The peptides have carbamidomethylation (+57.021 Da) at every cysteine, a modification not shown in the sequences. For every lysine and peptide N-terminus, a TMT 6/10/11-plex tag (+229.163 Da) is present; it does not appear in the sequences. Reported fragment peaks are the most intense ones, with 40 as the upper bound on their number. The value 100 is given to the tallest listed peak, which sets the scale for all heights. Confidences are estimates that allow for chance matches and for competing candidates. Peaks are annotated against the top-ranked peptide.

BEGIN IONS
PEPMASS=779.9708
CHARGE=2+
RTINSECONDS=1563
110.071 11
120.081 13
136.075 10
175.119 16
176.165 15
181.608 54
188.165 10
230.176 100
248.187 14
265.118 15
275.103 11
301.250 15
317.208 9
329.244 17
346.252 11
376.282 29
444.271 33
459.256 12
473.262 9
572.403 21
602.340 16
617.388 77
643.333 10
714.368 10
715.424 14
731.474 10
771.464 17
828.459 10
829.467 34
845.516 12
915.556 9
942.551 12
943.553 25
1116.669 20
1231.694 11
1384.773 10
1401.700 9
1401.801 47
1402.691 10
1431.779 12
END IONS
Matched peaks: 376.282: y1, 617.388: y4, 329.244: b1, 444.271: b2, 602.340: b4, 715.424: b5, 829.467: b6, 942.551: b7, 301.250: a1, 771.464: parent-17^2+
Match: VDGTINLPGSK
Confidence in the match: 0.99
Formula: C63[13C]8H121N15[15N]2O21
Explained intensity: 33%
Bonds covered: 7 of 10
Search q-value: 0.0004
Source protein: 3-phosphoshikimate 1-carboxyvinyltransferase (aroA, P0A6D4)
Residues: 12-22
Organism: Escherichia coli
Measured neutral mass: 1557.927 Da
Order not shown by the fragments: G3-T4, P8-S10

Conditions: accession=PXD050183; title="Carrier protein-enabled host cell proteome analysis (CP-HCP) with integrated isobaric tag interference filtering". Biological source: Escherichia coli. Sample details: strain: DH5-alpha; material: cell lysate digest; medium: LB broth. Proteolysis: trypsin. Mass spectrometer: Orbitrap Fusion. Fragmentation method: HCD.